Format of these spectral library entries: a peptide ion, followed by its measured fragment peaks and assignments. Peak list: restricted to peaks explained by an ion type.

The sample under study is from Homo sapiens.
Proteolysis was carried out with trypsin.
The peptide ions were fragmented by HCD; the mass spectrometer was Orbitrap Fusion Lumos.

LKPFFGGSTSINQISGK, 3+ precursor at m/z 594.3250
120.081	18	immonium F
129.102	100	y1-H2O
147.113	9	y1
186.123	5	y2-H2O
204.134	14	y2
242.186	29	b2
291.166	49	y3
356.193	9	int(INQ)
380.222	4	y7^2+
392.196	9	int(PFF)
404.250	23	y4
443.225	5	int(SINQ)
506.239	8	int(PFFGG)
515.283	7	y5-NH3
532.308	14	y5
629.326	11	y6-NH3
646.351	95	y6
737.394	10	b14-NH3^2+
747.414	4	b7
759.434	30	y7
761.883	5	y15-NH3^2+
770.395	9	y15^2+
829.442	4	y8-NH3
834.444	12	b8
846.466	45	y8
917.483	4	b9-H2O
918.481	4	b9-H2O isotope
935.497	9	b9
947.515	9	y9
1004.516	13	b10-H2O
1005.520	13	b10-H2O isotope
1022.527	17	b10
1148.586	8	y12
1295.652	9	y13
Confidence: very strong, 99%

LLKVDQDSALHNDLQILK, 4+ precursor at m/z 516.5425
110.071	19	immonium H
129.102	100	y1-H2O
130.086	15	y1-NH3
147.113	39	y1
187.144	5	y3^2+
199.180	73	a2
227.175	25	b2
242.186	30	y2-H2O
244.093	7	int(DQ)
260.197	30	y2
341.255	10	int(LKV)
343.197	10	int(KVD)
373.281	11	y3
454.339	8	b4
456.282	10	int(LKVD)
490.779	32	y8^2+
501.338	7	y4
547.322	17	y9^2+
582.840	16	y10^2+
612.998	54	y16^3+
613.333	73	y16^3+ isotope
614.423	11	y5
626.355	42	y11^2+
650.693	68	y17^3+
675.359	8	y12-NH3^2+
683.869	36	y12^2+
684.371	36	y12^2+ isotope
716.859	5	b13-NH3^2+
725.369	14	b13^2+
729.450	10	y6
739.387	24	y13-NH3^2+
747.898	9	y13^2+
796.905	7	y14-NH3^2+
805.412	31	y14^2+
837.433	8	b15-NH3^2+
843.492	39	y7
845.942	28	b15^2+
846.438	39	y15-NH3^2+
854.945	74	y15^2+
970.518	8	b9
980.552	24	y8
1093.646	5	y9
Confidence: very strong, 99%